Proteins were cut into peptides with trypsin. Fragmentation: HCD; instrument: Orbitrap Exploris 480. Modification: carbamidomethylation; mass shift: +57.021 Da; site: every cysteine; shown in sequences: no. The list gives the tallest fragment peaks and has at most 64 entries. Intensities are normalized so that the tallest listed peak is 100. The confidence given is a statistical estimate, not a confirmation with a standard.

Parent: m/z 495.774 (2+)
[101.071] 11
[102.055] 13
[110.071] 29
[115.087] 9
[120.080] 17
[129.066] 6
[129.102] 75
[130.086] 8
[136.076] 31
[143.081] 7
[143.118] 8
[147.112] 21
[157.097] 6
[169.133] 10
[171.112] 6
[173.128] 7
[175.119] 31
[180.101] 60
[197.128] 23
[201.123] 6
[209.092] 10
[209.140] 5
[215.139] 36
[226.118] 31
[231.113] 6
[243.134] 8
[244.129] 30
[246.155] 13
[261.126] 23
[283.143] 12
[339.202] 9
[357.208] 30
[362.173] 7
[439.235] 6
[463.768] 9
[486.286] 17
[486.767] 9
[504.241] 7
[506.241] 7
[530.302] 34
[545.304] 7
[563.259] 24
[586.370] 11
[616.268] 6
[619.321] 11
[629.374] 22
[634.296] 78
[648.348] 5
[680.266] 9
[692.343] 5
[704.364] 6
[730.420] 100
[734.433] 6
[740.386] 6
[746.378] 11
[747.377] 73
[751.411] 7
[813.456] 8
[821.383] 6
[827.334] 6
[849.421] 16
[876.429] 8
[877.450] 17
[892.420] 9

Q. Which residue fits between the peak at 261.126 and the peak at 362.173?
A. The spacing of 101.047 matches threonine (T), whose residue mass is 101.048.

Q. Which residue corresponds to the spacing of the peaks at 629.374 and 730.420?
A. A difference of 101.046 is observed; it matches threonine (T), residue mass 101.048.

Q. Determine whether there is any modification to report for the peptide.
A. Yes; oxidation on M2.

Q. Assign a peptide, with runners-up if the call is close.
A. IM[Oxidation]TVGQAVR (99%)

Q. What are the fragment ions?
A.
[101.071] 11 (Q immonium)
[102.055] 13 (unknown)
[110.071] 29 (unknown)
[115.087] 9 (unknown)
[120.080] 17 (unknown)
[129.066] 6 (unknown)
[129.102] 75 (unknown)
[130.086] 8 (unknown)
[136.076] 31 (unknown)
[143.081] 7 (unknown)
[143.118] 8 (unknown)
[147.112] 21 (unknown)
[157.097] 6 (unknown)
[169.133] 10 (unknown)
[171.112] 6 (unknown)
[173.128] 7 (unknown)
[175.119] 31 (y1)
[180.101] 60 (unknown)
[197.128] 23 (b2-CH4SO)
[201.123] 6 (unknown)
[209.092] 10 (unknown)
[209.140] 5 (unknown)
[215.139] 36 (unknown)
[226.118] 31 (unknown)
[231.113] 6 (unknown)
[243.134] 8 (unknown)
[244.129] 30 (unknown)
[246.155] 13 (unknown)
[261.126] 23 (b2)
[283.143] 12 (unknown)
[339.202] 9 (unknown)
[357.208] 30 (unknown)
[362.173] 7 (b3)
[439.235] 6 (y8²⁺)
[463.768] 9 (unknown)
[486.286] 17 (unknown)
[486.767] 9 (prec-H2O²⁺)
[504.241] 7 (unknown)
[506.241] 7 (unknown)
[530.302] 34 (y5)
[545.304] 7 (unknown)
[563.259] 24 (unknown)
[586.370] 11 (unknown)
[616.268] 6 (unknown)
[619.321] 11 (unknown)
[629.374] 22 (y6)
[634.296] 78 (unknown)
[648.348] 5 (unknown)
[680.266] 9 (unknown)
[692.343] 5 (unknown)
[704.364] 6 (unknown)
[730.420] 100 (y7)
[734.433] 6 (unknown)
[740.386] 6 (unknown)
[746.378] 11 (unknown)
[747.377] 73 (unknown)
[751.411] 7 (unknown)
[813.456] 8 (y8-CH4SO)
[821.383] 6 (unknown)
[827.334] 6 (unknown)
[849.421] 16 (unknown)
[876.429] 8 (unknown)
[877.450] 17 (y8)
[892.420] 9 (unknown)

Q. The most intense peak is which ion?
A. The peak at m/z 730.420 is assigned to y7, which represents the last 7 residues (TVGQAVR), charge 1+.

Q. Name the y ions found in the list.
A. y1, y5, y6, y7 and y8.

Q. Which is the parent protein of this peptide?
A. Transmembrane protein (RL2654, Q1MFY1, Rhizobium johnstonii), residues 200 to 208 (shared; other genes: 18).